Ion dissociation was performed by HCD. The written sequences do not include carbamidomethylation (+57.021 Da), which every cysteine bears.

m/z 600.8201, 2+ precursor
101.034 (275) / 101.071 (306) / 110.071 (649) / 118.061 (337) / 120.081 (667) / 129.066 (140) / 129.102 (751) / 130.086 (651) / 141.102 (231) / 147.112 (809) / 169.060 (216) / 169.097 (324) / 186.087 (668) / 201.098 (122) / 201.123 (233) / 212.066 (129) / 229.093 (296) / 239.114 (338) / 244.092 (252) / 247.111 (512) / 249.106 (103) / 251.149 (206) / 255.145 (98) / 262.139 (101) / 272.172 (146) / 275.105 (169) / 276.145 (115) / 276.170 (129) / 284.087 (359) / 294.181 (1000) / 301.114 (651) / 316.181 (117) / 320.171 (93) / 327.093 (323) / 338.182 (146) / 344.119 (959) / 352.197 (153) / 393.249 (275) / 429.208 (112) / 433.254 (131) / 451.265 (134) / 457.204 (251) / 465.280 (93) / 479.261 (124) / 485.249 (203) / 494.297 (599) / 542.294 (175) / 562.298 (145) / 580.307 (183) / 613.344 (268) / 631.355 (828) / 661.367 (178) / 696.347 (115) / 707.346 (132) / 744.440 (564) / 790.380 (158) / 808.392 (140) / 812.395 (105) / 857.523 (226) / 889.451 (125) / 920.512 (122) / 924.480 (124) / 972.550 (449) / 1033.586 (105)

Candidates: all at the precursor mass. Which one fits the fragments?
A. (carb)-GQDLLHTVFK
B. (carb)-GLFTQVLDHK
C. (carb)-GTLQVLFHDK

A: (carb)-GQDLLHTVFK.

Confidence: secure
Peak assignments:
y2	294.18
b3	344.12
y5	631.36
y1	147.11
y1-H2O	129.10
immonium F	120.08
y1-NH3	130.09
immonium H	110.07
y4	494.30
y6	744.44
y8	972.55
int. HT	239.11
b3-NH3	327.09
immonium Q	101.07
b2	229.09
b1	101.03
y3	393.25
y5-H2O	613.34
int. QD	244.09
b4	457.20
int. TV	201.12
y7	857.52
int. LH	251.15
int. HTVF	485.25
y9-NH3++	542.29
b7-H2O	790.38
int. LHT	352.20
int. HTV	338.18
b7	808.39
int. LHTV	451.27
b6	707.35
b2-NH3	212.07
y2-H2O	276.17
b8-H2O	889.45
int. DLLH	479.26
a2	201.10
y5++	316.18
a4	429.21
int. HTV-H2O	320.17
int. LLHT	465.28